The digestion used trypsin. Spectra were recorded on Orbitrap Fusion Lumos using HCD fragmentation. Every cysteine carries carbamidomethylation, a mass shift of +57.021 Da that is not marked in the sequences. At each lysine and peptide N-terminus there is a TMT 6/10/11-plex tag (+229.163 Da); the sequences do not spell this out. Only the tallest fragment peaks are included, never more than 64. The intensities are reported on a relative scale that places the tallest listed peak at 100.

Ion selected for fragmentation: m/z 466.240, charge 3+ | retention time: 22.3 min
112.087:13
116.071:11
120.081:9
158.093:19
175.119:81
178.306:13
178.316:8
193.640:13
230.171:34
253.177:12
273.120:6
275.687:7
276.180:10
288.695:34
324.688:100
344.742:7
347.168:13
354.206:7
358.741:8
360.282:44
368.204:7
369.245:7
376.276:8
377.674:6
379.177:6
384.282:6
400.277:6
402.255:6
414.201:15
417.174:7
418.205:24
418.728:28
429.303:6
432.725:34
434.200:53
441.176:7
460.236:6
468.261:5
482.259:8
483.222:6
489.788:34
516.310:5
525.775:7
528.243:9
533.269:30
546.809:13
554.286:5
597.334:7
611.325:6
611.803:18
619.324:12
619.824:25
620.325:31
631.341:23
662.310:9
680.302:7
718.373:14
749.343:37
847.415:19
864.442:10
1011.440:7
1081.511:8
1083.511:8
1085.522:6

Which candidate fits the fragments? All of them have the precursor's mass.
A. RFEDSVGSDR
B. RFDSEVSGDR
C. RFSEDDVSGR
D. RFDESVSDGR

B fits best. b and y ions matched to peaks: 10 for A, 16 for B, 7 for C and 13 for D.

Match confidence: firm
Interpreted peaks: 112.087 imm R-NH3; 120.081 imm F; 158.093 y1-NH3; 175.119 y1; 193.640 b1^2+; 230.171 cleaved tag; 273.120 y2-NH3; 324.688 b3^2+; 347.168 y3; 368.204 b4^2+; 417.174 y4-NH3; 432.725 b5^2+; 434.200 y4; 460.236 parent-H2O^3+; 482.259 b6^2+; 516.310 b2-NH3; 525.775 b7^2+; 533.269 y5; 554.286 b8^2+; 611.803 b9^2+; 631.341 b3-NH3; 662.310 y6; 718.373 b4-NH3; 749.343 y7; 847.415 b5-NH3; 864.442 b5; 1011.440 y9